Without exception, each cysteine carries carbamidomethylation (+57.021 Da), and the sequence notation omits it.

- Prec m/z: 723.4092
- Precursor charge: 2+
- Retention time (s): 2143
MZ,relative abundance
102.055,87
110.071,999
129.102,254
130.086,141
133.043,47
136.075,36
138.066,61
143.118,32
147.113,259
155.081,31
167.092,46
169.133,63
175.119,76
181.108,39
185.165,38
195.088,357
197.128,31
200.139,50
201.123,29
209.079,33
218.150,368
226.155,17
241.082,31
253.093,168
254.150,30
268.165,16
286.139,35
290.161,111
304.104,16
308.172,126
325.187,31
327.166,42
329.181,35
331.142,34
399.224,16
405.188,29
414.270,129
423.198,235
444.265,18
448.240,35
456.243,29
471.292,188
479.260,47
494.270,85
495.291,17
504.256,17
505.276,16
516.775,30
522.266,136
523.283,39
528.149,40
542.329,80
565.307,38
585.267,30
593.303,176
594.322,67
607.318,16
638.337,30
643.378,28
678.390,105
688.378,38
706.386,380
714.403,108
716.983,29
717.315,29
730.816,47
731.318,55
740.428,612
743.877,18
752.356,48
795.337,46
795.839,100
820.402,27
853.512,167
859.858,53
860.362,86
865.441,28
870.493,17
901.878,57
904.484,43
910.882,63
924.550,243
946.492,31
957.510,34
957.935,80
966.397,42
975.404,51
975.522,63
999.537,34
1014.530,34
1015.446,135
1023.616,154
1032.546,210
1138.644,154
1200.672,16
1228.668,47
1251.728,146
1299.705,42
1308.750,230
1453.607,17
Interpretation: HGLDVALPTAGPVAK
Confidence: 0.99
Modifications: none
Theoretical neutral mass: 1444.8038 Da
Precursor error: +0.0 ppm
Precursor neutral mass: 1444.804 Da
What each peak is:
m/z 110.071: H immonium
m/z 740.428: y8
m/z 706.386: b7
m/z 218.150: y2
m/z 195.088: b2
m/z 147.113: y1
m/z 129.102: y1-H2O
m/z 924.550: y10
m/z 423.198: b4
m/z 1308.750: y14
m/z 1032.546: b11
m/z 471.292: y5
m/z 593.303: b6
m/z 853.512: y9
m/z 1023.616: y11
m/z 1138.644: y12
m/z 1251.728: y13
m/z 130.086: y1-NH3
m/z 522.266: b5
m/z 414.270: y4
m/z 308.172: b3
m/z 290.161: b3-H2O
m/z 714.403: p-H2O^2
m/z 678.390: a7
m/z 494.270: a5
m/z 542.329: y6
m/z 169.133: internal PV-CO
m/z 975.522: b10
m/z 200.139: y2-H2O
m/z 479.260: b10-H2O^2
m/z 1228.668: b13
m/z 167.092: a2
m/z 904.484: b9
m/z 327.166: internal PTAG
m/z 1299.705: b14
m/z 523.283: internal PTAGPV
m/z 565.307: b12^2
m/z 688.378: b7-H2O
m/z 286.139: internal GLD
m/z 1014.530: b11-H2O
m/z 957.510: b10-H2O
m/z 325.187: internal AGPV
m/z 155.081: internal GP
m/z 197.128: internal PV
m/z 254.150: internal GPV
m/z 516.775: b11^2
m/z 201.123: y2-NH3
m/z 405.188: b4-H2O
m/z 643.378: y7
m/z 504.256: b5-H2O
m/z 268.165: internal PVA
m/z 399.224: internal LDVA
m/z 1200.672: a13

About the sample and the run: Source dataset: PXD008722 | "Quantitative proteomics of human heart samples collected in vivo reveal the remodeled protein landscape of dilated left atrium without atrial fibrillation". Origin (species): Homo sapiens. Sample conditions: material: right atrium biopsy; clinical group: mitral valve regurgitation; fraction: 6. Protease: trypsin. MS2 spectra: HCD, acquired on Q Exactive.